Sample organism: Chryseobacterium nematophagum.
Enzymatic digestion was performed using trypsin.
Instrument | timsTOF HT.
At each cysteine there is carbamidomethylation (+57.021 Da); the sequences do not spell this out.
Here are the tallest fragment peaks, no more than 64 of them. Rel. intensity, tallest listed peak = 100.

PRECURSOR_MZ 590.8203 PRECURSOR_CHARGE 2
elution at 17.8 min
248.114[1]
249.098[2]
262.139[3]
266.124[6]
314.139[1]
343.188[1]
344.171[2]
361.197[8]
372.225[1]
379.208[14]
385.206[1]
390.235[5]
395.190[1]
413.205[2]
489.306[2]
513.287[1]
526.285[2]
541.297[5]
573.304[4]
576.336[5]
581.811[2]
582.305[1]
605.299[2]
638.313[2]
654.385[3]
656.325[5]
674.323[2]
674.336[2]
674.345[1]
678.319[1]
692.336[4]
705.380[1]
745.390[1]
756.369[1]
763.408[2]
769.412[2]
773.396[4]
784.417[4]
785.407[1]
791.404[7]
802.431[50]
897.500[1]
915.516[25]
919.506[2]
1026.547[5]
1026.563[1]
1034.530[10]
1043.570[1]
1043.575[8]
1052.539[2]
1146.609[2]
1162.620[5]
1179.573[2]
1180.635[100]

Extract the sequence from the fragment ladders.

For the precursor at m/z 590.8203 in charge state 2+, the neutral mass is 1179.626 Da.

The y ladder begins at 19.018 (water plus a proton) and is read from the C-terminus:
y2 262.139: +243.121 = a mass that would fit D + K, or R + S
y3 390.235: +128.096 = K
y4 489.306: +99.071 = V
y5 576.336: +87.030 = S
y6 705.380: +129.044 = possibly E
y7 802.431: +97.051 = P
y8 915.516: +113.085 = L/I
y9 1043.575: +128.059 = Q
Gap from the last y ion to MH+: 137.06 = H

b ions: N-terminus first, starting mass one proton (1.007):
b2 266.124: +265.117 = a mass that would fit H + Q
b3 379.208: +113.084 = L/I
b5 605.299: +226.091 = a mass that would fit E + P
b6 692.336: +87.037 = S
b7 791.404: +99.068 = V
b8 919.506: +128.102 = K
b9 1034.530: +115.024 = D
Beyond the last b ion, up to the whole peptide (MH+, less water): 128.09 = K

Reading, N- to C-terminus: HQLP(129.044 Da)SVKDK (unresolved stretches are given as masses). Each L may be isoleucine.

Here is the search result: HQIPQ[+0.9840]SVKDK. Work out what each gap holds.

129.044 Da is Q[+0.9840], whose residues add up to 129.043.
Calculated mass 1179.625 Da; observed 1179.626 Da.

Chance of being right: 99%
Peak labels: b2-H2O (248.114), b2-NH3 (249.098), y2 (262.139), b2 (266.124), b3-H2O (361.197), y3-H2O (372.225), b3 (379.208), y3 (390.235), internal PQ[+0.9840]SV (413.205), y4 (489.306), y9-H2O(2+) (513.287), internal PQ[+0.9840]SVK (541.297), y5 (576.336), precursor-H2O(2+) (581.811), precursor-NH3(2+) (582.305), b5 (605.299), internal PQ[+0.9840]SVKD (656.325), b6-H2O (674.323), b6 (692.336), y6 (705.380), a7 (763.408), b7-H2O (773.396), y7-H2O (784.417), y7-NH3 (785.407), b7 (791.404), y7 (802.431), y8-H2O (897.500), y8 (915.516), b8 (919.506), y9-NH3 (1026.547), b9 (1034.530), y9 (1043.575), precursor (1180.635)